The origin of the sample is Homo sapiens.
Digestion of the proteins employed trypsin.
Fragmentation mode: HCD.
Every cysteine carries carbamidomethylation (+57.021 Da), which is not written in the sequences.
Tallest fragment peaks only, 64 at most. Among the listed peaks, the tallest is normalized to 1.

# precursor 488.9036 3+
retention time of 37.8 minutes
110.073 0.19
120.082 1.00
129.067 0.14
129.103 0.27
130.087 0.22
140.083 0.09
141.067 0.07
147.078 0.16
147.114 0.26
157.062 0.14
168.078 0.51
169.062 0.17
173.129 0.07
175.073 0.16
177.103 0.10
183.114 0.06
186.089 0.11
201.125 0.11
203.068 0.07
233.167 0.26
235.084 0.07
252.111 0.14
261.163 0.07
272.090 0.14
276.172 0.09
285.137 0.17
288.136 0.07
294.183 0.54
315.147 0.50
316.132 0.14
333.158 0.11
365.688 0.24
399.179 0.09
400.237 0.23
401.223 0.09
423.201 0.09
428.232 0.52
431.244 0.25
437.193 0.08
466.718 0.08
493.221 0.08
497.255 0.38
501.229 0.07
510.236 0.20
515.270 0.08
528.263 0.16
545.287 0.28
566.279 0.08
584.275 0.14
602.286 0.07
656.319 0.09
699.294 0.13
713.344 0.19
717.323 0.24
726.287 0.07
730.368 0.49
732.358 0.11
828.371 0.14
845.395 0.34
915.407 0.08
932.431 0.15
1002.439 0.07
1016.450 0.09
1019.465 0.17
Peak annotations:
mz,ion
147.11,y1 +K
294.18,y2 +F
431.24,y3 +H
545.29,y4 +N
730.37,y6 +GQ
365.69,y6^2
845.40,y7 +N[+0.9840]
423.20,y7^2
932.43,y8 +S
466.72,y8^2
1019.47,y9 +S
510.24,y9^2
186.09,b2 +QG
333.16,b3 +F
129.10,y1-H2O
130.09,y1-NH3
276.17,y2-H2O
528.26,y4-NH3
656.32,y5-NH3
713.34,y6-NH3
828.37,y7-NH3
915.41,y8-NH3
1002.44,y9-NH3
501.23,y9-H2O^2
168.08,b2-H2O
169.06,b2-NH3
315.15,b3-H2O
316.13,b3-NH3
428.23,b4-H2O
515.27,b5-H2O
717.32,b7-H2O
1016.45,b10-H2O
147.08,internal SS-CO
157.06,internal SS-H2O
173.13,internal LS-CO
175.07,internal SS
183.11,internal LS-H2O
201.13,internal LS
203.07,internal SN[+0.9840]
233.17,internal FL-CO
252.11,internal NH
261.16,internal FL
285.14,internal HF
399.18,internal NHF
437.19,internal GQNH
110.07,Imm-H
120.08,Imm-F
Sequences that fit:
1) QGFLSSN[+0.9840]GQNHFK	confident, 99%
Modifications: deamidation on N7 | Molecular formula: C64H93N19O21 | Calculated mass: 1463.6793 Da | From protein: Adhesion G protein-coupled receptor E1 (ADGRE1, Q14246) | Location: 60-72 | Precursor neutral mass: 1463.689 Da | Order not shown by the fragments: Q1-G2, G8-Q9